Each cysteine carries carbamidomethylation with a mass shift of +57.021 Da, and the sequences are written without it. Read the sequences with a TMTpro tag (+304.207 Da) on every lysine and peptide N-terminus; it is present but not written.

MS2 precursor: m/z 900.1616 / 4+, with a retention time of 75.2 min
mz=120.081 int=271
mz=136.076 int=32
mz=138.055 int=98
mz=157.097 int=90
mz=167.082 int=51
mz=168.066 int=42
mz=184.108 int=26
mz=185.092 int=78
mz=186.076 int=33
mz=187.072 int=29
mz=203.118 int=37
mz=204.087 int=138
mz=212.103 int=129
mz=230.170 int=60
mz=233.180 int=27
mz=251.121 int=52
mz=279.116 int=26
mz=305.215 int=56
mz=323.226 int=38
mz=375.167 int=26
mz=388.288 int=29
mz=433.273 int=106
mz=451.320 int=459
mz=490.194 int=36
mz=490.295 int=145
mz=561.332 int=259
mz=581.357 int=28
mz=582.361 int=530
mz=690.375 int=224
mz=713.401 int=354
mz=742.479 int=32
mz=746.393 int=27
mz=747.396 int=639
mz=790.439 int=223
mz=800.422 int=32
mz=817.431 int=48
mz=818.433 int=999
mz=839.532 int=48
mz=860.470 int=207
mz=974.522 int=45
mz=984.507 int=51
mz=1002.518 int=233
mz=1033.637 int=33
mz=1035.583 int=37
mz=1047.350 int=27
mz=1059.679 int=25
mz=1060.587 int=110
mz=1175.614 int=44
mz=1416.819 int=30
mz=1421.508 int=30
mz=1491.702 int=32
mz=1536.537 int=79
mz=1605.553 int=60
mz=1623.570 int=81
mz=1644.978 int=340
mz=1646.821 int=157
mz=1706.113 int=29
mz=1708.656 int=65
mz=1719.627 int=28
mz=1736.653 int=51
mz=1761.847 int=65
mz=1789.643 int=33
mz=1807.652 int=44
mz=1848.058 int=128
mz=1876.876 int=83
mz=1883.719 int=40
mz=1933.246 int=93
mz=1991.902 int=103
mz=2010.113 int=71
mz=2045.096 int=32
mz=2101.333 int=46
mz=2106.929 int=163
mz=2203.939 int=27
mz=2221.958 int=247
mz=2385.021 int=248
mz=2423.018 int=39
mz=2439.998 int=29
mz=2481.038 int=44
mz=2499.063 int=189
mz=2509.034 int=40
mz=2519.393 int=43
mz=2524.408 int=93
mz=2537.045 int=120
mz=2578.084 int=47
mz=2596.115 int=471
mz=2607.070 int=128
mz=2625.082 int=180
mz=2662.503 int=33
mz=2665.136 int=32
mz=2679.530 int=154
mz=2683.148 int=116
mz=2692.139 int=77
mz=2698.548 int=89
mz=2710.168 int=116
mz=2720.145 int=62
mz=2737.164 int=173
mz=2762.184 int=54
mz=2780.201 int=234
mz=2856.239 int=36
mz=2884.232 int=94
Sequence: QGAEGAPSPNYDDDDDERADDSLFMMK
Estimated confidence: high
Modifications: only the fixed ones
Matched intensity: 72%
Cleavages seen: 23 of 26
From protein: E3 ubiquitin-protein ligase CBL (Cbl, A0A8I6G3R2)
Residues: 444-470
Observed mass: 3596.617 Da
Order taken from the database: E17-D20
Labelled peaks:
* 818.433 = b6
* 747.396 = b5
* 582.361 = y2
* 2596.115 = y19
* 451.320 = y1
* 713.401 = y3
* 120.081 = Imm-F
* 561.332 = b3
* 2385.021 = y17
* 2221.958 = y16
* 2780.201 = y21
* 1002.518 = b8
* 690.375 = b4
* 790.439 = a6
* 860.470 = y4
* 2499.063 = y18
* 2625.082 = b22
* 2106.929 = y15
* 1646.821 = y11
* 490.295 = b2
* 212.103 = int(PN)
* 2607.070 = b22-H2O
* 2683.148 = y20
* 1060.587 = y6
* 433.273 = b1
* 1991.902 = y14
* 157.097 = int(PS-CO)
* 1876.876 = y13
* 185.092 = int(PS)
* 1761.847 = y12
* 2720.145 = b23-H2O
* 305.215 = tag ion
* 2762.184 = y21-H2O
* 251.121 = int(FM-CO)
* 984.507 = b8-H2O
* 167.082 = int(PS-H2O)
* 2578.084 = y19-H2O
* 974.522 = a8
* 1175.614 = y7
* 2481.038 = y18-H2O
* 2423.018 = b20
* 490.194 = int(PNYD)
* 2665.136 = y20-H2O
* 1491.702 = b12
* 800.422 = b6-H2O
* 136.076 = Imm-Y
* 187.072 = int(EG)
* 2203.939 = y16-H2O
* 279.116 = int(FM)
* 375.167 = int(PNY)
* 184.108 = int(PN-CO)

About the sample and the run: Derived from Rattus norvegicus. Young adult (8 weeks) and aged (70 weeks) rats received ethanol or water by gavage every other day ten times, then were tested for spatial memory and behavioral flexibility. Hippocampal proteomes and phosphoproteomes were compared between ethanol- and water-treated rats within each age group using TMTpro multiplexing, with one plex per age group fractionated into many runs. Experimental condition: material: hippocampus; time: young adult (8 weeks old at start); tmt mix: ethanol gavage and water gavage rats; fraction: 11. Enzyme: trypsin. The instrument used was Q Exactive HF.